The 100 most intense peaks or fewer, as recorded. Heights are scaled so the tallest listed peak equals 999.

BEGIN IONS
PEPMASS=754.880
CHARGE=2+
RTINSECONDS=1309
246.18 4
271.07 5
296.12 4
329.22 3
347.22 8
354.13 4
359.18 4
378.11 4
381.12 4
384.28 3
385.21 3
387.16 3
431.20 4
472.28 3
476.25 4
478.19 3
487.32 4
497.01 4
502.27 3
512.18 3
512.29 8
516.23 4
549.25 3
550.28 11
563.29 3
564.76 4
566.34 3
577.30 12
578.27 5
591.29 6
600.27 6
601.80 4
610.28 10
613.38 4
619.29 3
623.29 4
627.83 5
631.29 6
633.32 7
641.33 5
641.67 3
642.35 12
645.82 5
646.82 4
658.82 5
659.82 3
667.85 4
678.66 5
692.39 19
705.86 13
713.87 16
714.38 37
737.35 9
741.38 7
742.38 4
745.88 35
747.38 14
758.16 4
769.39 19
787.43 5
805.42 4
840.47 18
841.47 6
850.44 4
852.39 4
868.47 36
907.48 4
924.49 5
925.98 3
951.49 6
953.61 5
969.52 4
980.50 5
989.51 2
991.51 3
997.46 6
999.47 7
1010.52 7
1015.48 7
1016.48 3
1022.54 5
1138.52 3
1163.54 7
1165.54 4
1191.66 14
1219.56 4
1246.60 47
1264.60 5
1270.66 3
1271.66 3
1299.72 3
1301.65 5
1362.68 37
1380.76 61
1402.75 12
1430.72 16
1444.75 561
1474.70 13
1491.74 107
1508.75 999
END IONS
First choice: QRVQEQVM[Oxidation]M[Oxidation]TVK (low)
Precursor neutral mass: 1507.745 Da
What each peak is:
246.18 y2
347.22 y3
997.46 y8
512.29 b4
641.33 b5
769.39 b6
868.47 b7
1015.48 b8
329.22 y3-H2O
476.25 y4-H2O
577.30 y5-CH4SO
623.29 y5-H2O
1362.68 y11-H2O
850.44 b7-H2O
951.49 b8-CH4SO
840.47 a7
745.88 parent-H2O++
1508.75 parent
841.47 a7 13C
1016.48 b8 13C

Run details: The sample under study is from Homo sapiens. Sample conditions: material: esophageal biopsy. Protein digestion was performed with trypsin. Note that the instrument was timsTOF Pro 2.